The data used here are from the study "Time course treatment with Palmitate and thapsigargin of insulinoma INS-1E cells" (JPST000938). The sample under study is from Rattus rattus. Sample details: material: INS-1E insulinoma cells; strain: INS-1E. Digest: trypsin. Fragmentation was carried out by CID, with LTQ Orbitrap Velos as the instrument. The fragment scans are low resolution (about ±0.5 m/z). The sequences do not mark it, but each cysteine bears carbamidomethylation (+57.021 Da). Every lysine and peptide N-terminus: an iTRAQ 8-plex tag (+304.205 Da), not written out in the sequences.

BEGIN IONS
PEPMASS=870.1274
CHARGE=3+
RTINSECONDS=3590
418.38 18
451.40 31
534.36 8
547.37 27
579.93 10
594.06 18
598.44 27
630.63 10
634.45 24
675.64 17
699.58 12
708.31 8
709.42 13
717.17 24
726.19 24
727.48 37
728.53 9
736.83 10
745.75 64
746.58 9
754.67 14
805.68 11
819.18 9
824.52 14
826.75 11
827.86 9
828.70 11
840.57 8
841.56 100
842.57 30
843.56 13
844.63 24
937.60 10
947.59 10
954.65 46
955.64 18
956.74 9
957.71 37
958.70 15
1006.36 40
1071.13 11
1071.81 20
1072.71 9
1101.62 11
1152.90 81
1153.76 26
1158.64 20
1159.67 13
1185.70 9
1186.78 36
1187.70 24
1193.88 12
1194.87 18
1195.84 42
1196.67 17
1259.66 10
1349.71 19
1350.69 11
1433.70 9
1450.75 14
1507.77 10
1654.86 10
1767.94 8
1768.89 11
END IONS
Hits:
#1 IESPLLNDYTGFLNEM(ox)K (0.99)
Chemical formula: C103[13C]14H186N26[15N]2O36S
Calculated monoisotopic mass: 2607.3716 Da
Explained intensity: 73%
Backbone bonds with an ion: 15 of 16
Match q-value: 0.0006
Measured neutral mass: 2607.360 Da
Explained peaks:
418.38 b1
451.40 y1
547.37 b2
579.93 y7++
594.06 b8++
598.44 y2
630.63 y8++
634.45 b3
675.64 b9++
709.42 y3-H2O
717.17 b10-H2O++
726.19 b10++
727.48 y3
728.53 y3 isotope
745.75 b11-H2O++
754.67 b11++
819.18 b12-H2O++
824.52 y4-NH3
826.75 y11++
841.56 y4
842.57 y4 isotope
844.63 b5
937.60 y5-NH3
954.65 y5
955.64 y5 isotope
957.71 b6
958.70 b6 isotope
1006.36 b15++
1071.81 b7
1072.71 b7 isotope
1101.62 y6
1158.64 y7
1159.67 y7 isotope
1186.78 b8
1187.70 b8 isotope
1259.66 y8
1349.71 b9
1350.69 b9 isotope
1450.75 b10
1507.77 b11
1654.86 b12
1767.94 b13
1768.89 b13 isotope